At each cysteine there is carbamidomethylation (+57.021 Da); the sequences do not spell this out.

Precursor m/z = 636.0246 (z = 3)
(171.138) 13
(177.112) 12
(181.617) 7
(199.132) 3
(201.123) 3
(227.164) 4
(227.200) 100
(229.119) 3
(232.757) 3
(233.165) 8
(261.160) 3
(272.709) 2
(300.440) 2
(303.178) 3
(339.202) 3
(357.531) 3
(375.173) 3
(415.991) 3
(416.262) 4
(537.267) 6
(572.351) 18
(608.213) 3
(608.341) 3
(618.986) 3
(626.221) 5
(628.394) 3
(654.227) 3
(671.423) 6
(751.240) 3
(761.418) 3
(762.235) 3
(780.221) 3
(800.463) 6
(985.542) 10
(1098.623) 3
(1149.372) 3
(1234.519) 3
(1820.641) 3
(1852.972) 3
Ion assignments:
ion	m/z
y2 +QR	303.178
y3 +I	416.262
y5 +GV	572.351
y6 +V	671.423
y7 +E	800.463
y9 +GQ	985.542
y10 +I	1098.623
b2 +FI	261.160
a2	233.165
Interpretation: FIFLTWIGQEVGVIQR - very strong
Modified residues: none
Calculated monoisotopic mass: 1905.0513 Da
Intensity explained: 23%
Bond coverage: 8 of 15
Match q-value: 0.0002
Residues whose order the peaks leave open: F1-I2, F3-W6, G8-Q9, G12-V13, Q15-R16

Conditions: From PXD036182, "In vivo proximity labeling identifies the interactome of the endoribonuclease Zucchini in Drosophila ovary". Organism(s): Drosophila melanogaster. Recorded for this sample: material: ovary; extract: streptavidin-enriched biotinylated peptides. Peptides were generated by digestion with trypsin. Mass spectrometer Orbitrap Eclipse, fragmentation HCD.